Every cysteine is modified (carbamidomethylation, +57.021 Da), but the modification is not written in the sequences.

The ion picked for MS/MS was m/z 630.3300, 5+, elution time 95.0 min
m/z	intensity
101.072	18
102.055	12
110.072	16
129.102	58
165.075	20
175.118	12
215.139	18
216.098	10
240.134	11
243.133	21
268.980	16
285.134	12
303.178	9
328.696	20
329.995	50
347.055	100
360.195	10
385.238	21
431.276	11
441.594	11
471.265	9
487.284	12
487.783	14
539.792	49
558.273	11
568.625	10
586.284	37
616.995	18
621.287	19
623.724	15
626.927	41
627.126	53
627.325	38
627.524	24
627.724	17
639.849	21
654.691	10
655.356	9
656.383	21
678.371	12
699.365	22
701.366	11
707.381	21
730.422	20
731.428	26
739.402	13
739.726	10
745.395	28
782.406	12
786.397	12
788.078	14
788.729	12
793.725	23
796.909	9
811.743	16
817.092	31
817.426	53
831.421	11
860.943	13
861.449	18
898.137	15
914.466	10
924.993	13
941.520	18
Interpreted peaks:
175.118  y1
303.178  y2
431.276  y3
656.383  y5
328.696  y5^2+
385.238  y6^2+
941.520  y8
471.265  y8^2+
539.792  y9^2+
360.195  y9^3+
639.849  y11^2+
739.402  y13^2+
796.909  y14^2+
860.943  y15^2+
924.993  y16^2+
616.995  y16^3+
654.691  y17^3+
678.371  y18^3+
707.381  y19^3+
745.395  y20^3+
788.078  y21^3+
817.092  y22^3+
586.284  b5
699.365  b6
786.397  b7
914.466  b8
558.273  b10^2+
793.725  b22^3+
831.421  b23^3+
240.134  b2-H2O
285.134  b5-NH3^2+
626.927  parent-NH3^5+
215.139  internal EL-CO
216.098  internal SQ
243.133  internal EL
101.072  Imm-Q
102.055  Imm-E
110.072  Imm-H
627.126  parent-NH3^5+ iso1
627.325  parent-NH3^5+ iso2
627.524  parent-NH3^5+ iso3
817.426  y22^3+ iso1
861.449  y15^2+ iso1
Likeliest peptide: KEAQELSQNSAIKQDAQSLHGDIPQKQR, 99%
Mods: none | Calculated mass: 3146.6069 Da | Error: +2.1 ppm | Bond coverage: 19 of 27 | Protein: Nucleolar RNA helicase 2 (DDX21, Q9NR30)

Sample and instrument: This one is from Homo sapiens. Sample details: strain: HCC1143; material: cells; extract: HLA class I bound peptides (immunoprecipitation); method: Q Exactive. Method used for fragmentation: HCD.